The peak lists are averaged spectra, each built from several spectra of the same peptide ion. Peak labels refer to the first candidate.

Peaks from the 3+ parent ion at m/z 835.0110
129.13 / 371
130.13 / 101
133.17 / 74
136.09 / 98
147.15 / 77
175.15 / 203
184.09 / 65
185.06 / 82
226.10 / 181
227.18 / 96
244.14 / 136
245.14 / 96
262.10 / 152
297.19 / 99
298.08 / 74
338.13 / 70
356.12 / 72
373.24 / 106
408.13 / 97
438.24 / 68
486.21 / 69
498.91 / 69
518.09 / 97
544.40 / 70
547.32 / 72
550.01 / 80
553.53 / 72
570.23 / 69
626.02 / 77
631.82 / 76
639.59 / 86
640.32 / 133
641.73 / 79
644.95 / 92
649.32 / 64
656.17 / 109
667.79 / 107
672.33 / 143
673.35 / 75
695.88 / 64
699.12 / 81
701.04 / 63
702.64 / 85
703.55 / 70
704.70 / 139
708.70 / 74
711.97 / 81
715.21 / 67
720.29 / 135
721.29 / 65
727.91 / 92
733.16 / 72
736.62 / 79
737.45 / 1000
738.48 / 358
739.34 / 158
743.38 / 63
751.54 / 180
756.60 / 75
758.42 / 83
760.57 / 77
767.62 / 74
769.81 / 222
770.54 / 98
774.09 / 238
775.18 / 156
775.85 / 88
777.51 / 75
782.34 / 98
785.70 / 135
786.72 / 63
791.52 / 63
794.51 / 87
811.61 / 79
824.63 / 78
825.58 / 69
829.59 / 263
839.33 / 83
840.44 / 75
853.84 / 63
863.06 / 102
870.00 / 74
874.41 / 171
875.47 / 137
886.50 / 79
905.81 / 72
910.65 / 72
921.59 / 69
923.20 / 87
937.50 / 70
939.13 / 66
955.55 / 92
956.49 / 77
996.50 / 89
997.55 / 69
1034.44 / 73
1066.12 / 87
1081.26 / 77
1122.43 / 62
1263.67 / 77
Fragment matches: 136.09 imm(Y) | 175.15 y1 | 226.10 b2-H2O | 244.14 b2 | 262.10 y2 | 356.12 b3-NH3 | 373.24 b3 | 550.01 y15³⁺ or b9²⁺ | 631.82 y10²⁺ | 640.32 y5 | 737.45 y6 | 738.48 y6 M+1 | 839.33 b6-NH3 | 874.41 y7 | 1034.44 y8 | 1066.12 y18²⁺
Call: KDEYC[Carbamidomethyl]C[Carbamidomethyl]VGSAANNC[Carbamidomethyl]HPTNYSR (very strong)
Mods: carbamidomethylation on C5, carbamidomethylation on C6 and carbamidomethylation on C14
Chemical formula: C100H151N33O37S3
Backbone bonds with an ion: 9 of 20
Source protein: Alpha-amylase/trypsin inhibitor (P13867)
Taxon: Zea mays

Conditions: Sampled organism(s): Zea mays. Fragmentation type: HCD. Fragment masses are of low resolution, good to about 0.5 m/z.